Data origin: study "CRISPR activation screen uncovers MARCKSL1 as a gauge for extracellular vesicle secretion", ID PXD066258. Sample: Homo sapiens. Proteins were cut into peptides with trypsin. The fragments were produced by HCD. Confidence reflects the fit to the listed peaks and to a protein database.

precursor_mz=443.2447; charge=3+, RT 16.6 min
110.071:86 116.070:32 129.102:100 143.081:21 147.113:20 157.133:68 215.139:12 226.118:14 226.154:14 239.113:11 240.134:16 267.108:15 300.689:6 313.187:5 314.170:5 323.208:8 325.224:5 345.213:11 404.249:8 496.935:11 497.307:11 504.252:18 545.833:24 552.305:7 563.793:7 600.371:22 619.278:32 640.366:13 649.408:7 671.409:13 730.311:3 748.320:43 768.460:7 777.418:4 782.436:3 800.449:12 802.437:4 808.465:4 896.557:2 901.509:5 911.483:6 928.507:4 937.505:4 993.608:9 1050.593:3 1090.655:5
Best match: AINTQEAPVKEK
Confidence in the match: very strong
PTMs: none
Monoisotopic mass: 1326.7143 Da
Precursor error: -1.5 ppm
Intensity explained: 37%
Protein: Huntingtin-interacting protein 1-related protein (HIP1R, O75146)
Protein positions: 38-49
Precursor neutral mass: 1326.712 Da
Stretches of unproven order: A1-T4, P8-V9, K10-E11
Annotated peaks:
110.071 86 ?
116.070 32 ?
129.102 100 y1-H2O
143.081 21 ?
147.113 20 y1
157.133 68 a2
215.139 12 ?
226.118 14 ?
226.154 14 ?
239.113 11 ?
240.134 16 ?
267.108 15 ?
300.689 6 y5²⁺
313.187 5 ?
314.170 5 ?
323.208 8 ?
325.224 5 int. PVK
345.213 11 ?
404.249 8 y3
496.935 11 ?
497.307 11 ?
504.252 18 ?
545.833 24 ?
552.305 7 ?
563.793 7 y10-NH3²⁺
600.371 22 y5
619.278 32 ?
640.366 13 ?
649.408 7 ?
671.409 13 y6
730.311 3 ?
748.320 43 ?
768.460 7 ?
777.418 4 ?
782.436 3 y7-H2O
800.449 12 y7
802.437 4 ?
808.465 4 ?
896.557 2 ?
901.509 5 ?
911.483 6 y8-NH3
928.507 4 y8
937.505 4 ?
993.608 9 ?
1050.593 3 ?
1090.655 5 ?